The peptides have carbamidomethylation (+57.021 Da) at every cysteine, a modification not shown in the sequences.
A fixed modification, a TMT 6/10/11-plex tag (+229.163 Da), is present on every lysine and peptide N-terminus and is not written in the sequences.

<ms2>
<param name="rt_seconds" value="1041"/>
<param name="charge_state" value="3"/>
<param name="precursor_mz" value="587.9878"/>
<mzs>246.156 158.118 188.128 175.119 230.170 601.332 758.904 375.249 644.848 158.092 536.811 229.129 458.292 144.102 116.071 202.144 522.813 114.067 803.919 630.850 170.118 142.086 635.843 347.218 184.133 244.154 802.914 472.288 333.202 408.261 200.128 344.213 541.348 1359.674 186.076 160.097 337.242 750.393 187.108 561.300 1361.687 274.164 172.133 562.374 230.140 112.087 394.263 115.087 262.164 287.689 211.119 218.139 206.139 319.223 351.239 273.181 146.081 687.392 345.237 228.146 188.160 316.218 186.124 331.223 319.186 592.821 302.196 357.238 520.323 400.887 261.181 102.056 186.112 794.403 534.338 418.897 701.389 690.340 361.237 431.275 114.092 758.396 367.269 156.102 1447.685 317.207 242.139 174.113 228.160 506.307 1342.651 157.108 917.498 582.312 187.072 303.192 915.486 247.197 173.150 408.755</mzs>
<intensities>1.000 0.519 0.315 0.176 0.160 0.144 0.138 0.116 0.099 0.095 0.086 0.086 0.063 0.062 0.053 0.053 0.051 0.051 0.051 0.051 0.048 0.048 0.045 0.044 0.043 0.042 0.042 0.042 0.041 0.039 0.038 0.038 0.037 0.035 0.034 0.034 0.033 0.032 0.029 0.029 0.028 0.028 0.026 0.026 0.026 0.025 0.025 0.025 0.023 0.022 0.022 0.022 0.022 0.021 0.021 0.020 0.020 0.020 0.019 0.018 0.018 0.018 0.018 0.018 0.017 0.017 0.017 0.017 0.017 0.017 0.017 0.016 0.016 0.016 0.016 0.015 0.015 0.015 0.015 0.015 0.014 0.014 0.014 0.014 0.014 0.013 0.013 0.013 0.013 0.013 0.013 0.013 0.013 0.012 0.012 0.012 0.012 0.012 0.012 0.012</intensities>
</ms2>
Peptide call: NKNQEESIDAR 99%
Mods: only the fixed ones
Calculated monoisotopic mass: 1760.9423 Da
Error: -0.4 ppm
Backbone bonds with an ion: 10 of 10
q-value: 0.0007
Taxon: Mus musculus
Neutral mass: 1760.942 Da
Order taken from the database: none
Annotated peaks: 102.056 -> immonium E; 112.087 -> immonium R-NH3; 157.108 -> y1-H2O; 158.092 -> y1-NH3; 175.119 -> y1; 187.072 -> int DA; 228.146 -> y2-H2O; 229.129 -> y2-NH3; 230.170 -> whole tag; 246.156 -> y2; 316.218 -> a1; 344.213 -> b1; 351.239 -> b2^2; 408.261 -> b3^2; 472.288 -> b4^2; 536.811 -> b5^2; 561.300 -> y5; 582.312 -> prec-NH3^3; 592.821 -> b6-NH3^2; 601.332 -> b6^2; 635.843 -> b7-H2O^2; 644.848 -> b7^2; 690.340 -> y6; 701.389 -> b8^2; 750.393 -> b9-NH3^2; 758.904 -> b9^2

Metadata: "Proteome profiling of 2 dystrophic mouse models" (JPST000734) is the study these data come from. The sample was sourced from Mus musculus. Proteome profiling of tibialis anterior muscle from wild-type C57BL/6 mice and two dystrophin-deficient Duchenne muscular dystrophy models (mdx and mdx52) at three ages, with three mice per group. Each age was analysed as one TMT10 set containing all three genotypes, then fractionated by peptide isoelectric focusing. Recorded for this sample: strain: C57BL/6 background; material: tibialis anterior muscle; health: mixed: healthy and Duchenne muscular dystrophy models; multiplexed genotypes: wild type, mdx, mdx52 (3 mice each); fraction: IEF fraction 63. Peptides were produced with trypsin as the protease. The instrument was Q Exactive, and the fragmentation method was HCD.